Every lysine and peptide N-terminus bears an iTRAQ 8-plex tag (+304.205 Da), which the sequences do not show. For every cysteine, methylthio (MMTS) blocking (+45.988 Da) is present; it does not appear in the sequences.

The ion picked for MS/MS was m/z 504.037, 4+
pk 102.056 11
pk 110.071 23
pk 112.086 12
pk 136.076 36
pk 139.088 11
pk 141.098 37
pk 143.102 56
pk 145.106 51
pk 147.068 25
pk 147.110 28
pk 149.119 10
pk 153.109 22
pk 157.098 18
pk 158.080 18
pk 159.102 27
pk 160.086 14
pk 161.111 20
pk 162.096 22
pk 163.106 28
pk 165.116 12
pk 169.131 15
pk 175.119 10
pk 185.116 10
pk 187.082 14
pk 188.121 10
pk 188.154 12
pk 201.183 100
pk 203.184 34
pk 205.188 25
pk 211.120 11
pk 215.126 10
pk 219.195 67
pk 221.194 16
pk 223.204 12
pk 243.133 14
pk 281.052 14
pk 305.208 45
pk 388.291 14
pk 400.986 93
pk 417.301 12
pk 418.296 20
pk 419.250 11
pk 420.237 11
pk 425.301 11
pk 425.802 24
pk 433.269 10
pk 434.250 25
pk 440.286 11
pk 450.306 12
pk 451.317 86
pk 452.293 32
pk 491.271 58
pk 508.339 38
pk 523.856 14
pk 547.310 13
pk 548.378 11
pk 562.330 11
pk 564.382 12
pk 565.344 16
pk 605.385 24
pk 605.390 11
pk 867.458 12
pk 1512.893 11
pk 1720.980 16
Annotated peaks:
112.086  Imm-R-17
136.076  Imm-Y
305.208  cleaved tag
433.269  b(1)
451.317  y(1)
508.339  y(2)
547.310  b(6)(2+)
605.390  y(3)
867.458  b(4)
Interpretation: QRDYILEGEPGK [90%]
Chemical formula: C75[13C]14H145N23[15N]2O27; Share of listed intensity explained: 17%; Bonds covered: 6 of 11; Organism: Homo sapiens; Precursor neutral mass: 2012.119 Da

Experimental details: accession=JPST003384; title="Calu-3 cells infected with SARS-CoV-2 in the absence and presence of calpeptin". organism=Homo sapiens. Recorded for this sample: strain: Calu-3; material: cells. The proteins were cleaved with trypsin. Acquisition instrument: TripleTOF 5600.